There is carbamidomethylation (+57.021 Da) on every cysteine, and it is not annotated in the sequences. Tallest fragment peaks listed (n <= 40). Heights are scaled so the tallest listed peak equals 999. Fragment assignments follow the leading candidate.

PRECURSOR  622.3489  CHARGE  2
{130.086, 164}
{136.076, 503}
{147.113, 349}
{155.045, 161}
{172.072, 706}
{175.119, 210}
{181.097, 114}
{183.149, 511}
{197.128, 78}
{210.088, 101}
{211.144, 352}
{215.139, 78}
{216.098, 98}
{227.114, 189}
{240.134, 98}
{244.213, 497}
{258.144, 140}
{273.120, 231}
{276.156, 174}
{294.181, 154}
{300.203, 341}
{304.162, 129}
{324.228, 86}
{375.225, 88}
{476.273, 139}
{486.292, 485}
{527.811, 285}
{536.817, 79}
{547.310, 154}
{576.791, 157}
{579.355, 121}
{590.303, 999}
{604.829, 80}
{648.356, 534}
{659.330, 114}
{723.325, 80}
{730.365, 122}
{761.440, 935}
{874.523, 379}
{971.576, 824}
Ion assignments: 147.11 [y1] | 276.16 [y2] | 375.23 [y3] | 476.27 [y4] | 547.31 [y5] | 648.36 [y6] | 761.44 [y7] | 874.52 [y8] | 971.58 [y9] | 486.29 [y9²⁺] | 536.82 [y10²⁺] | 172.07 [b2] | 273.12 [b3] | 130.09 [y1-NH3] | 258.14 [y2-H2O] | 527.81 [y10-H2O²⁺] | 155.05 [b2-NH3] | 183.15 [internal PI-CO] | 197.13 [internal IT-H2O] | 211.14 [internal PI] | 215.14 [internal IT] | 216.10 [internal NT] | 324.23 [internal PII]
Possible peptides:
1. GNTPIITATVEK	99%
Mods: none
Chemical formula: C54H94N14O19
Calculated mass: 1242.6820 Da
Error: +1.0 ppm
Bond coverage: 10 of 11
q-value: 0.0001
Source protein: PH domain containing protein (EHI_192960, B1N4D4)
Location: 271-282
Species: Entamoeba histolytica
Order not fixed by the main ion series: G1-N2

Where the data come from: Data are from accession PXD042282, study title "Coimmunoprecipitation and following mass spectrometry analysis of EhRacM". The origin of the sample is Entamoeba histolytica HM-1:IMSS. Experimental condition: strain: HM-1:IMSS; material: trophozoites; genotype: empty vector (pEhEx-HA mock); treatment: DSP crosslinking; medium: BIS medium; extract: anti-HA co-immunoprecipitation eluate. Protease for the digest: trypsin. Mass spectrometer used: Orbitrap Fusion Lumos.